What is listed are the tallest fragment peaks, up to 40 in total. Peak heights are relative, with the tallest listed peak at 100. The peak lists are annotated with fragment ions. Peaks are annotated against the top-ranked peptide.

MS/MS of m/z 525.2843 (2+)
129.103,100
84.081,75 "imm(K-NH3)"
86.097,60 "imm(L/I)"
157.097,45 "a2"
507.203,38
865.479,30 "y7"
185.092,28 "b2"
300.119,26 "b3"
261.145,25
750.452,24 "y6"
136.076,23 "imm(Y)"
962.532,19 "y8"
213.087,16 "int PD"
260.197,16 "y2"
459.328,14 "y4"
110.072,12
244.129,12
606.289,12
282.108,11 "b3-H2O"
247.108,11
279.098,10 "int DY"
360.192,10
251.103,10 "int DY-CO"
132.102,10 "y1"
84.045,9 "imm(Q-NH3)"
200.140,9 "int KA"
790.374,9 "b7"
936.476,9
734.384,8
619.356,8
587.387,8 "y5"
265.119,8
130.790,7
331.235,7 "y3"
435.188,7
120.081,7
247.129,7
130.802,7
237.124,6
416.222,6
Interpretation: SPDYQKAKL 99%
Modifications: none; Calculated mass: 1048.5553 Da; Mass error: -1.2 ppm; Matched intensity: 61%; Backbone bonds with an ion: 8 of 8; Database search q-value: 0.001; Species: Homo sapiens; Measured neutral mass: 1048.554 Da; Order not fixed by the main ion series: none

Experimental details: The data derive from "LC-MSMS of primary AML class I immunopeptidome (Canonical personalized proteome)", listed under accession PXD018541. The material is from Homo sapiens. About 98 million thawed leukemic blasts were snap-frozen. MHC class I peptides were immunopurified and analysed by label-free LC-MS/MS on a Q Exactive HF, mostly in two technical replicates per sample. The peptides were analyzed without enzymatic digestion. Spectra from Q Exactive HF.